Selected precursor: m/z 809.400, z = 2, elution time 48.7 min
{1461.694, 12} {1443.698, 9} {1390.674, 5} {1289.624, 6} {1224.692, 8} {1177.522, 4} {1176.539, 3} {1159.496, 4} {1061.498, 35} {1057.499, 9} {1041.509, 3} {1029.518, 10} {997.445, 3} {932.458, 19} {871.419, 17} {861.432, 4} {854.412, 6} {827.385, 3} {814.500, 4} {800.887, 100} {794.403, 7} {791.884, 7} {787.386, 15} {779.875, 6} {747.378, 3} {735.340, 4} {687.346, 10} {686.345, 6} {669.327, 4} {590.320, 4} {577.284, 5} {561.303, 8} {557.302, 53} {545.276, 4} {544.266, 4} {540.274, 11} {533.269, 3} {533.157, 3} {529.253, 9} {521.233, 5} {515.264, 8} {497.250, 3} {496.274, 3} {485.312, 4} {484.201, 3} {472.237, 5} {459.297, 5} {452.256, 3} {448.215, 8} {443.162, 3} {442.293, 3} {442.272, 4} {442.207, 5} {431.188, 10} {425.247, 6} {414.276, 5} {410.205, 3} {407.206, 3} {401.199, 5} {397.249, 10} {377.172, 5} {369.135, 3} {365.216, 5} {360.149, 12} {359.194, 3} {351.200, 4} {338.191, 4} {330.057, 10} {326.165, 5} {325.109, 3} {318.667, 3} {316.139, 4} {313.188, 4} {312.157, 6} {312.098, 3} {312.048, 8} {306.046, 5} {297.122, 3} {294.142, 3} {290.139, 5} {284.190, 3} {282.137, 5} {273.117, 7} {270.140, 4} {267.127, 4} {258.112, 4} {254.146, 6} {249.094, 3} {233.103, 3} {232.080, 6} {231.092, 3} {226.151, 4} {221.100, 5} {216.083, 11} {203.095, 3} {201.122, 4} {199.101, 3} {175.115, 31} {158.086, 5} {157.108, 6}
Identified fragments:
y3 +SDR 377.172
y4 +A 448.215
y5 +L 561.303
y6 +W 747.378
y7 +N 861.432
y8 +A 932.458
y9 +E 1061.498
y10 +D 1176.539
y11 +I 1289.624
y12 +T 1390.674
y13 +A 1461.694
b4 442.272
b5 +D 557.302
b6 +E 686.345
b8 +AN 871.419
b9 +W 1057.499
b9^2 529.253
b13 1443.698
y1-H2O 157.108
y2-NH3 273.117
y3-NH3 360.149
y4-NH3 431.188
y5-NH3 544.266
y10-NH3 1159.496
b4-NH3 425.247
b5-NH3 540.274
b6-NH3 669.327
b8-NH3 854.412
b10-NH3^2 577.284
prec-NH3^2 800.887
Leading candidate: RATIDEANWLASDR
Confidence: confident
Modified residues: none | Chemical formula: C68H108N22O24 | Matched intensity: 51% | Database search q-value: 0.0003 | From protein: Internal virion protein (gp36, A9J7C3) | Location: 558-571 | Taxon: Pseudomonas phage | Observed mass: 1616.785 Da | Order not fixed by the main ion series: S12-D13

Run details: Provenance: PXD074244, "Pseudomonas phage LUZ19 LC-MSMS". The sample comes from Pseudomonas phage LUZ19. Enzyme used for proteolysis: trypsin. These spectra were measured on impact II.